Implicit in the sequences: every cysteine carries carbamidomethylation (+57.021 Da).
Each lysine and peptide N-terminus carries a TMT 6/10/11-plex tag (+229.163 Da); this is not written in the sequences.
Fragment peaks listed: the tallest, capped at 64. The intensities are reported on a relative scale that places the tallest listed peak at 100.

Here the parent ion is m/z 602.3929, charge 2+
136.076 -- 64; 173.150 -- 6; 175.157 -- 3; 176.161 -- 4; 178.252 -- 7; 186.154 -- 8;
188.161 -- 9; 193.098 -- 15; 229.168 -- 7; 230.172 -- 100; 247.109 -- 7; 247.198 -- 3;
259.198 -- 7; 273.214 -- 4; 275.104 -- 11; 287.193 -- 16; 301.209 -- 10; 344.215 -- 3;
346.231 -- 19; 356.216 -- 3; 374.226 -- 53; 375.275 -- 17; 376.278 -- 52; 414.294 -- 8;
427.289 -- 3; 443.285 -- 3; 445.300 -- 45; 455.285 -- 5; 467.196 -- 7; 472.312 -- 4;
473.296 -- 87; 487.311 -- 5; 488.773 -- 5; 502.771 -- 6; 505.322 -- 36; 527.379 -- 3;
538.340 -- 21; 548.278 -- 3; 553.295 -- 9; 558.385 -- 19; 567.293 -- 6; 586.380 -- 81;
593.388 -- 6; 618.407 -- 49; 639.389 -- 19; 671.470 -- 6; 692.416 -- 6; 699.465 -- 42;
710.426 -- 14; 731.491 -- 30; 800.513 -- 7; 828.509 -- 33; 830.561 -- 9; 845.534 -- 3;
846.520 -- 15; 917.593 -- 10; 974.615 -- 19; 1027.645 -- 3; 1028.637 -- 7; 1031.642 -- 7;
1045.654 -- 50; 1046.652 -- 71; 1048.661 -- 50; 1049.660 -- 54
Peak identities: 376.278 is y1, 505.322 is y2, 618.407 is y3, 731.491 is y4, 830.561 is y5, 917.593 is y6, 287.193 is b1, 374.226 is b2, 473.296 is b3, 586.380 is b4, 699.465 is b5, 828.509 is b6, 487.311 is y2-H2O, 356.216 is b2-H2O, 455.285 is b3-H2O, 259.198 is a1, 346.231 is a2, 445.300 is a3, 558.385 is a4, 671.470 is a5, 800.513 is a6, 593.388 is precursor-H2O++, 230.172 is intact tag
Top hit: GSVILEK
How sure: almost certain
Modifications: only the fixed ones; Chemical formula: C49[13C]8H100N10[15N]2O15; Calculated monoisotopic mass: 1202.7640 Da; Mass error: +6.0 ppm; Intensity explained: 56%; Bonds covered: 6 of 6; Protein match: Type II secretion system protein E (Dhaf_3555, B8FQB2)

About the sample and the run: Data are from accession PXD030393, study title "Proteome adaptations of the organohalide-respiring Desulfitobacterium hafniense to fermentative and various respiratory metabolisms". Species: Desulfitobacterium hafniense DCB-2. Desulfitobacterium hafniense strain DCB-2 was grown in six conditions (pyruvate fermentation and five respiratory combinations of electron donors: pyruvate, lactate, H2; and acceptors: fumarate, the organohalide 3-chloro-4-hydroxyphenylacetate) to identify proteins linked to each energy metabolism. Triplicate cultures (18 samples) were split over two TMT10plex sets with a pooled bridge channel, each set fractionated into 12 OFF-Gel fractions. Conditions of this sample: strain: DCB-2; material: cells; extract: OFF-Gel peptide fraction; fraction: 07. Enzyme used for proteolysis: trypsin. MS/MS on Orbitrap Fusion Lumos, fragmentation by HCD.